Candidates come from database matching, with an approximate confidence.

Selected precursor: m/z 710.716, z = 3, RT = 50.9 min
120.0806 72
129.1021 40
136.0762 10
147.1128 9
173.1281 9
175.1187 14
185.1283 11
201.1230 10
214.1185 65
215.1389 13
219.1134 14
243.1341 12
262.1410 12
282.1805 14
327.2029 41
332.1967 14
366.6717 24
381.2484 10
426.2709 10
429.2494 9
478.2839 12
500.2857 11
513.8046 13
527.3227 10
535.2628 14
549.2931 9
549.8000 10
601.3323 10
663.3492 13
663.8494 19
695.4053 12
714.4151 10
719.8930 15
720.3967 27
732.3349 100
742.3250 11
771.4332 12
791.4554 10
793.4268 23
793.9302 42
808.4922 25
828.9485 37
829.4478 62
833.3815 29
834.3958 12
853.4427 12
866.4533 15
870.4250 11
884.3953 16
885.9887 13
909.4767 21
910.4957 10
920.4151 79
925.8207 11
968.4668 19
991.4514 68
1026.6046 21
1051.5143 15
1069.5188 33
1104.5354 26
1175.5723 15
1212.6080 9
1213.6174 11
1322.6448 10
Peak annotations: 175.12 [y1 +R]; 732.33 [y6]; 366.67 [y6 2+]; 833.38 [y7 +T]; 920.42 [y8 +S]; 991.45 [y9 +A]; 1104.54 [y10 +L]; 1175.57 [y11 +A]; 1322.64 [y12 +F]; 214.12 [b2 +VN]; 327.20 [b3 +L]; 426.27 [b4 +V]; 527.32 [b5 +T]; 695.41 [b7 +PA]; 808.49 [b8 +L]; 1026.60 [b10 +FA]; 173.13 [int(VT-CO)]; 185.13 [int(AL)]; 201.12 [int(VT)]; 219.11 [int(FA)]; 282.18 [int(PAL)]; 332.20 [int(ALF)]; 429.25 [int(PALF)]; 500.29 [int(PALFA)]; 120.08 [immonium F]
Suggested sequence: VNLVTPALFALASTPEEMAR (confidence 99%)
Modifications: none; Molecular formula: C95H156N24O29S; Bond coverage: 13 of 19; Species: Akkermansia muciniphila; Precursor neutral mass: 2129.126 Da

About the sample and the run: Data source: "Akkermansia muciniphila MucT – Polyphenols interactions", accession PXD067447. The sample originates from Akkermansia muciniphila ATCC BAA-835. Sample details: strain: MucT (ATCC BAA-835); material: cells; medium: basal medium; treatment: vehicle control; time: 21 h. Proteolysis was carried out with trypsin. Tandem mass spectra were obtained on Orbitrap Exploris 480 by means of HCD fragmentation.